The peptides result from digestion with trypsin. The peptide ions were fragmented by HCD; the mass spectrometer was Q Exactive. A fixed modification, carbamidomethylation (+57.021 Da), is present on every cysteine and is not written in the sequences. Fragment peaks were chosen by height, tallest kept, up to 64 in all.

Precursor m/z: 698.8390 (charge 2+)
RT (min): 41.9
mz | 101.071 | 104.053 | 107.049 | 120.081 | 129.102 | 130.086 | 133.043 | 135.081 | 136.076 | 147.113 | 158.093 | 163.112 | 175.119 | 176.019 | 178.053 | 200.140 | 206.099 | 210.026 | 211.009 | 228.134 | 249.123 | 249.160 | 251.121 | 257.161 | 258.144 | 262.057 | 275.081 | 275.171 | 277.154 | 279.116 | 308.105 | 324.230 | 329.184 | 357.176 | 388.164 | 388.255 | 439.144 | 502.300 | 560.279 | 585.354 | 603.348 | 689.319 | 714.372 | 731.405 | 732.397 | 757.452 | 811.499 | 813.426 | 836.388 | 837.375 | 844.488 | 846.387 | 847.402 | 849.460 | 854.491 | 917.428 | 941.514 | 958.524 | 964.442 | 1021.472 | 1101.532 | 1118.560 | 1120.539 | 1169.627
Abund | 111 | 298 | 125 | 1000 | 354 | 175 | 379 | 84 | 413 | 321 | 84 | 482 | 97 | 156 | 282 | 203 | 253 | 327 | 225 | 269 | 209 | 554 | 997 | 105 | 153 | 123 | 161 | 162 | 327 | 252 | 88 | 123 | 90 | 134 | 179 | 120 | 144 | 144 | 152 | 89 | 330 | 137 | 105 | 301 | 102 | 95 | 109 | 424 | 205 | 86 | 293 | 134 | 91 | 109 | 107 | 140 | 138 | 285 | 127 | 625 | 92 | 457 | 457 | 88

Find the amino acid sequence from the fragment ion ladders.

The 2+ precursor at m/z 698.8390 corresponds to a neutral mass of 1395.663 Da.

From the C-terminus, the y series, with water plus one proton (19.018) as its origin:
y1 147.113: +128.095 = K
y2 275.171: +128.058 = Q
y3 388.255: +113.084 = L/I
y4 502.300: +114.045 = N
y5 603.348: +101.048 = T
y6 731.405: +128.057 = Q
y7 844.488: +113.083 = L/I
y8 958.524: +114.036 = N
y9 1118.560: +160.036 = C(+57.02)
Gap between the last y ion and the whole peptide (MH+): 278.11 = a gap consistent with F + M

From the N-terminus, the b series, with one proton (1.007) as its origin:
b2 279.116: +278.109 = a gap consistent with D + Y, or F + M
b3 439.144: +160.028 = C(+57.02)

Combined: <278.109>CNLQTNLQK. These steps give only the mass of each gap. L stands for leucine or isoleucine, which have the same mass.

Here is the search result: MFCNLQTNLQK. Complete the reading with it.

MF weighs 278.109, for the gap of 278.109.
Peptide mass: 1395.664 Da (calculated).

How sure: 0.99
What each peak is:
imm. Q: 101.07
imm. M: 104.05
imm. F: 120.08
y1-H2O: 129.10
y1-NH3: 130.09
imm. C(cam): 133.04
y1: 147.11
a2: 251.12
y2-H2O: 257.16
y2-NH3: 258.14
y2: 275.17
b2: 279.12
int. TNL: 329.18
int. CNL: 388.16
y3: 388.26
b3: 439.14
y4: 502.30
y5: 603.35
y6-NH3: 714.37
y6: 731.41
y7: 844.49
y8: 958.52
y9-NH3: 1101.53
y9: 1118.56